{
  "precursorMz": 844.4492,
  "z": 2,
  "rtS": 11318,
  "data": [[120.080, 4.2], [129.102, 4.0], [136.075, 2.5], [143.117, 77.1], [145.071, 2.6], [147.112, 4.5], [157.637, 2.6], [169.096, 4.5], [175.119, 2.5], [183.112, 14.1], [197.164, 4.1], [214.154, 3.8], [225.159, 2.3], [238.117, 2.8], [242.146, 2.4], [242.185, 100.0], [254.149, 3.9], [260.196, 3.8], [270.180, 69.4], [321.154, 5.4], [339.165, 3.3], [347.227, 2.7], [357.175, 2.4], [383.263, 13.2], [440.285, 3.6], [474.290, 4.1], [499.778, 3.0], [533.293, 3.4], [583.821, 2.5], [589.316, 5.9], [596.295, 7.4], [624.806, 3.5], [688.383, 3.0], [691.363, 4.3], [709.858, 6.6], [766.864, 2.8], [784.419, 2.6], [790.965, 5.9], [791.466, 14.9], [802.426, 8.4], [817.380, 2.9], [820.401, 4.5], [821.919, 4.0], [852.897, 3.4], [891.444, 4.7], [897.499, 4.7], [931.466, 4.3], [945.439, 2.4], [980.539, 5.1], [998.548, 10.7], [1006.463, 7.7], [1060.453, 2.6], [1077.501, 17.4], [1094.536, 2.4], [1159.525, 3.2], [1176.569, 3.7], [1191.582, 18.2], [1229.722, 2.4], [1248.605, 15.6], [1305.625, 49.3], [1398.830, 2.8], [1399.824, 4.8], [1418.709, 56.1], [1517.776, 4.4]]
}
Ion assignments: y1+ +K 147.112, y2+ +L 260.196, y4+ +DV 474.290, y5+ +D 589.316, y6+ +V 688.383, y7+ +N 802.426, y8+ +E 931.466, y9+ +Y 1094.536, y10+ +P 1191.582, y10++ 596.295, y11+ +G 1248.605, y11++ 624.806, y12+ +G 1305.625, y13+ +L 1418.709, y13++ 709.858, y14+ +V 1517.776, b2+ +(cam)-IV 270.180, b3+ +L 383.263, b4+ +G 440.285, y1-H2O+ 129.102, y7-H2O+ 784.419, y9-NH3+ 1077.501, a1+ 143.117, a2+ 242.185, Y immonium 136.075
Leading candidate: (cam)-IVLGGPYENVDDVLK (80%)

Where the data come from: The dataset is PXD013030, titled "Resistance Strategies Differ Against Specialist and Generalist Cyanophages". Conditions of this sample: organism: Synechococcus; treatment: cyanophage infection. Digestion protease: trypsin. Spectra were acquired by HCD fragmentation; the instrument was Q Exactive.